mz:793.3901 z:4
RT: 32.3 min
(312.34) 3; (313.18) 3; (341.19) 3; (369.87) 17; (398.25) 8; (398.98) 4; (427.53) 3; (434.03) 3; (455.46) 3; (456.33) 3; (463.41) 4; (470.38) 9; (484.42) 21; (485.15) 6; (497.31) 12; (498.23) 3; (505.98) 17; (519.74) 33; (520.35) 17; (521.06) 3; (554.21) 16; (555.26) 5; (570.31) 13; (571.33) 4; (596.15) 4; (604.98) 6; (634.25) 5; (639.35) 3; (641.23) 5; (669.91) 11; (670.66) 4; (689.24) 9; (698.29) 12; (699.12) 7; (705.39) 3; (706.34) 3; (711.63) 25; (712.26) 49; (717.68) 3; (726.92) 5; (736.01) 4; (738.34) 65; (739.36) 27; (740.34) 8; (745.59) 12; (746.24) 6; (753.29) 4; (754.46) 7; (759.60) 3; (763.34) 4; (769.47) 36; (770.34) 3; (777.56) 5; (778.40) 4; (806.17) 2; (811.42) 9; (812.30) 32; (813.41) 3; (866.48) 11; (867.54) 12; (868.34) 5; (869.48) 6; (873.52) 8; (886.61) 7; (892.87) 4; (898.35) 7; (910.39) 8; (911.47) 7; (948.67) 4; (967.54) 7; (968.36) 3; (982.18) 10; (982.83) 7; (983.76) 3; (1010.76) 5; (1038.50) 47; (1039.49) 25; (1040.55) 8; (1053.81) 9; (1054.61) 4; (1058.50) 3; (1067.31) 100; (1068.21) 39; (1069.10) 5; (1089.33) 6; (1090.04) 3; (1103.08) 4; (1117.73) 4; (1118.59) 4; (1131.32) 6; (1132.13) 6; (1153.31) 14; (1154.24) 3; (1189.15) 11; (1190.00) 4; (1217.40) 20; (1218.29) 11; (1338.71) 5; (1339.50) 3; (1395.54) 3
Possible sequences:
- DGARGIP[Oxidation]GAVGAP[Oxidation]GPAGASGDRGEAGAAGPSGPAGPR [fair]
Precursor neutral mass: 3169.531 Da
Peak annotations: {"y8^2": 369.87, "y9^2": 398.25, "b11^2": 484.42, "y5": 497.31, "y5+i": 498.23, "b12^2": 519.74, "y6": 554.21, "y6+i": 555.26, "b6": 570.31, "b6+i": 571.33, "b16^2": 689.24, "y25^3": 711.63, "y8": 738.34, "y8+i": 739.36, "b26^3": 745.59, "b27^3": 769.47, "b9": 811.42, "y10": 866.48, "y20^2": 869.48, "b10": 910.39, "b11": 967.54, "b11+i": 968.36, "y23^2": 982.18, "b12": 1038.50, "b12+i": 1039.49, "b24^2": 1053.81, "y25^2": 1067.31, "b27^2": 1153.31, "b29^2": 1217.40}

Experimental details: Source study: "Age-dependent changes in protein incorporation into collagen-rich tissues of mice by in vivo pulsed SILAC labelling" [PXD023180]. Sample: Mus musculus. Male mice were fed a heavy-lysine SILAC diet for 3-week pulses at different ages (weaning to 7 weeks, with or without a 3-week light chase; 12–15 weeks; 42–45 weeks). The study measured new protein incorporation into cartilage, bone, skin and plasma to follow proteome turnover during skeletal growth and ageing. Experimental condition: treatment: pulsed SILAC heavy lysine diet. Proteins were cut into peptides with trypsin. Fragmentation was carried out by CID. The fragment scans are low resolution (about ±0.5 m/z).